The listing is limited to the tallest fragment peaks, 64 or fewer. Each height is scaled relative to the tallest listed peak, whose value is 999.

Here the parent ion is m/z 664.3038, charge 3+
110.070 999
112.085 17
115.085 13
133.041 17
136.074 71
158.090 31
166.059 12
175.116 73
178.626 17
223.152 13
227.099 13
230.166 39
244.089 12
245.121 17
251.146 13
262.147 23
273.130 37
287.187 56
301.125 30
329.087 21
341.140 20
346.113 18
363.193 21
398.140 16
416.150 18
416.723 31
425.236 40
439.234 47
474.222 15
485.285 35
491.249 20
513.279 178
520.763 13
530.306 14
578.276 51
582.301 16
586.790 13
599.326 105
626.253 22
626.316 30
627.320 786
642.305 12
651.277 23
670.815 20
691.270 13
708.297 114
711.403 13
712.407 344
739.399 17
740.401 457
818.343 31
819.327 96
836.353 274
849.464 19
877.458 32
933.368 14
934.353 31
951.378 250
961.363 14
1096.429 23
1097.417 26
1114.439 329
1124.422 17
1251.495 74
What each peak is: 175.116 [y1 +R]; 262.147 [y2 +S]; 363.193 [y3 +T]; 491.249 [y4 +Q]; 651.277 [y5 +C(cam)]; 708.297 [y6 +G]; 836.353 [y7 +Q]; 951.378 [y8 +D]; 1114.439 [y9 +Y]; 1251.495 [y10 +H]; 626.253 [y10 2+]; 287.187 [b1 +(tmt)-G]; 513.279 [b3 +PE]; 627.320 [b4 +N]; 740.401 [b5 +L]; 877.458 [b6 +H]; 439.234 [b6 2+]; 520.763 [b7 2+ +Y]; 578.276 [b8 2+ +D]; 642.305 [b9 2+ +Q]; 670.815 [b10 2+ +G]; 158.090 [y1-NH3]; 245.121 [y2-NH3]; 474.222 [y4-NH3]; 691.270 [y6-NH3]; 818.343 [y7-H2O]; 819.327 [y7-NH3]; 933.368 [y8-H2O]; 934.353 [y8-NH3]; 1096.429 [y9-H2O]; 1097.417 [y9-NH3]; 485.285 [a3]; 599.326 [a4]; 712.407 [a5]; 849.464 [a6]; 223.152 [internal LH-CO]; 227.099 [internal PE]; 244.089 [internal EN]; 251.146 [internal LH]; 273.130 [internal HY-CO]; 301.125 [internal HY]; 341.140 [internal PEN]; 346.113 [internal QGC(cam)]; 416.150 [internal HYD]; 110.070 [imm H]; 112.085 [imm R-NH3]; 133.041 [imm C(cam)]; 136.074 [imm Y]; 230.166 [whole tag]
Sequence: (tmt)-GPENLHYDQGC(cam)QTSR (confidence 99%)
Modified residues: a TMT 6/10/11-plex tag on the N-terminus and carbamidomethylation on C11
Molecular formula: C79[13C]4H128N25[15N]O29S
Error: -13.6 ppm
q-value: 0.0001
From protein: Zinc finger MYM-type protein 2 (Zmym2, Q9CU65)
Species: Mus musculus
Neutral mass: 1989.890 Da
Order not fixed by the main ion series: P2-E3

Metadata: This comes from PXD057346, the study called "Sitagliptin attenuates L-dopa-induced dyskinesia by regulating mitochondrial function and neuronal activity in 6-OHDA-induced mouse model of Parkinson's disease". Sample organism: Mus musculus. Sample details: run type: fraction series; material: striatum; mixed conditions: vehicle + L-dopa and sitagliptin + L-dopa; fraction: fraction 01. Cleavage enzyme: trypsin. Acquisition: HCD on Orbitrap Exploris 240.